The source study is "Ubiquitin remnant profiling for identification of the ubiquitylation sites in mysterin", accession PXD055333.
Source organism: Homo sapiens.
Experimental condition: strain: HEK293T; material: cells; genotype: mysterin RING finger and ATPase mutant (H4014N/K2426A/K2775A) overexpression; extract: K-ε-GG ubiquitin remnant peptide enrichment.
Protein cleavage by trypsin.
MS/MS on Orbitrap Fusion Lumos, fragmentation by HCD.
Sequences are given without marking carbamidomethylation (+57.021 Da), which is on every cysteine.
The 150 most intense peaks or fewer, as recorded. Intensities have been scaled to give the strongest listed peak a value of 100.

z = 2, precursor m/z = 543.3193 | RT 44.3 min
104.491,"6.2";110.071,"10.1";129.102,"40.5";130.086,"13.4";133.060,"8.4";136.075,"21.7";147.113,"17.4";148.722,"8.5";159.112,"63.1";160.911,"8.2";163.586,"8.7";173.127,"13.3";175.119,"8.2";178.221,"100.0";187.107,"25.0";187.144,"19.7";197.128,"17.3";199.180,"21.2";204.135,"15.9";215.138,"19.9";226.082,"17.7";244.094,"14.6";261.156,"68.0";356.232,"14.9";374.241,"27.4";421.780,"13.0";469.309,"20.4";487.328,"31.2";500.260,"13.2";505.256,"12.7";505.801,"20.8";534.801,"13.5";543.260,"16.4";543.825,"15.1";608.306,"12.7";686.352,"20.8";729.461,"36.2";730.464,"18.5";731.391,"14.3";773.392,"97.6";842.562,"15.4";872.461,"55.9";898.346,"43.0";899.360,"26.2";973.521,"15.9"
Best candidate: ENIK(gg)LIGGK (99%)
PTMs: a diglycine remnant of ubiquitin on K4
Monoisotopic mass: 1084.6241 Da
Precursor mass error: -0.0 ppm
Matched intensity: 35%
Bonds covered: 7 of 8
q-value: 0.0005
Organism: Homo sapiens
Fragment annotation: 147.113 y1 +K, 204.135 y2 +G, 261.156 y3 +G, 374.241 y4 +I, 487.328 y5 +L, 729.461 y6 +K(gg), 842.562 y7 +I, 421.780 y7++, 244.094 b2 +EN, 129.102 y1-H2O, 130.086 y1-NH3, 187.107 y2-NH3, 356.232 y4-H2O, 226.082 b2-H2O, 534.801 parent-NH3++, 730.464 y6 isotope